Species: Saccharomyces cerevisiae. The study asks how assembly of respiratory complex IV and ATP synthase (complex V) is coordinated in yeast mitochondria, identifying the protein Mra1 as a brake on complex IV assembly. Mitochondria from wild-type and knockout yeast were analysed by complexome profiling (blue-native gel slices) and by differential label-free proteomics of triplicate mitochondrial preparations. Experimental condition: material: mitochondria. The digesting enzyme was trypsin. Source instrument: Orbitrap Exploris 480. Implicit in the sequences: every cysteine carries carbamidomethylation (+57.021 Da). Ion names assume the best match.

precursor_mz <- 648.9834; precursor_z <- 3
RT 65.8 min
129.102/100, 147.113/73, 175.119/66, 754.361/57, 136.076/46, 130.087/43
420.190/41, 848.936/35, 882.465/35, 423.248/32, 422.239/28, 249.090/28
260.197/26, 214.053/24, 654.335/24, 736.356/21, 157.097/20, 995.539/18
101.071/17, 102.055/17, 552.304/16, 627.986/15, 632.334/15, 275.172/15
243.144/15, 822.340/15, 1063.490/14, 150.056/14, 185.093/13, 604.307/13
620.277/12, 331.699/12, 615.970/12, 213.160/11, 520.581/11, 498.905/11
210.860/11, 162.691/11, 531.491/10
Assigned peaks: y1 +K (147.113); y2 +L (260.197); y4 +EY (552.304); y6 +SD (754.361); y7 +K (882.465); y8 +L (995.539); y13^2 (848.936); b2 +TM(+15.99) (249.090); b5 +NKE (620.277); b6 +W(+15.99) (822.340); b8 +QL (1063.490); y1-H2O (129.102); y1-NH3 (130.087); y6-H2O (736.356); y10-H2O^2 (654.335); b2-CH4SO (185.093); internal NK (243.144); Imm-Q (101.071); Imm-E (102.055); Imm-Y (136.076)
Candidate: TM(+15.99)NKEW(+15.99)QLKSDEYLK
Estimated probability: 90%
Modifications: oxidation on M2 and oxidation on W6 | Molecular formula: C85H133N21O29S | Precursor mass error: -0.8 ppm | Protein match: Cytochrome c oxidase subunit 5A, mitochondrial (COX5A, P00424) | Taxon: Saccharomyces cerevisiae | Order not shown by the fragments: T1-M2, N3-E5, S10-D11, E12-Y13